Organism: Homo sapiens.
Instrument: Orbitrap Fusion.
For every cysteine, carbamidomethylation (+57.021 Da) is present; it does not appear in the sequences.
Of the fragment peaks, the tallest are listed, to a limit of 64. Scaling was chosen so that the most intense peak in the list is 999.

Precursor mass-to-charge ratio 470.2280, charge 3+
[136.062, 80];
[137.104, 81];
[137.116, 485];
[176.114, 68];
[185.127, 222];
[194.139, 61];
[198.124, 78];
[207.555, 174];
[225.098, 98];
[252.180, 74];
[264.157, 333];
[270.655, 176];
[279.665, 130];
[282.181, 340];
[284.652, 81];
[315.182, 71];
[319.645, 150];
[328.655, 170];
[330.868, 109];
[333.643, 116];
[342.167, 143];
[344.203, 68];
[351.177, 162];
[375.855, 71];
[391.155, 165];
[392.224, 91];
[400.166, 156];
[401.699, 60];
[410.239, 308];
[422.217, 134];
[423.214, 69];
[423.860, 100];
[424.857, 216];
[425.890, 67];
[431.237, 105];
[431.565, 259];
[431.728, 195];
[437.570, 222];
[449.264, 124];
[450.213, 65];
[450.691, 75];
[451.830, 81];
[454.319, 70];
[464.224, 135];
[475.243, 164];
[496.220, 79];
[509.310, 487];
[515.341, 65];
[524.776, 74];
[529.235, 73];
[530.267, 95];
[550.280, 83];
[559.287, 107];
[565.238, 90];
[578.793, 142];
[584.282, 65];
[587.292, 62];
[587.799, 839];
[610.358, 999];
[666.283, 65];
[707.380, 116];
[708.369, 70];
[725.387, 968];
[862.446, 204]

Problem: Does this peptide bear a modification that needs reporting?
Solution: Yes (a heavy SILAC label on K1, phosphorylation on S3 and a heavy SILAC label on R12).

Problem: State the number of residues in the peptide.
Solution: It has 12 residues.

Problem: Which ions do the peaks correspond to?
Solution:
y_1 +R[+10.0083] 185.127
y_2 +P 282.181
y_3 +Q 410.239
y_4 +V 509.310
y_5 +T 610.358
y_6 +D 725.387
y_7 +H 862.446
y_7++ 431.728
y_8++ +S 475.243
y_9++ +V 524.776
y_11+++ +GS[+79.9663] 424.857
b_2 +K[+8.0142]G 194.139
b_7++ 400.166
b_8++ +T 450.691
y_3-H2O 392.224
y_6-H2O 707.380
y_7-NH3++ 423.214
y_10-H3PO4++ 559.287
y_11-H3PO4++ 587.799
b_5-H3PO4 449.264
b_5-H2O 529.235
b_6-H2O 666.283
b_7-H3PO4++ 351.177
b_8-H3PO4++ 401.699
prec-H3PO4+++ 437.570
prec-H2O+++ 464.224
int. SH 225.098

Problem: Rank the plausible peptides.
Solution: {"K[+8.0142]GS[+79.9663]VSHDTVQPR[+10.0083]": "confident"}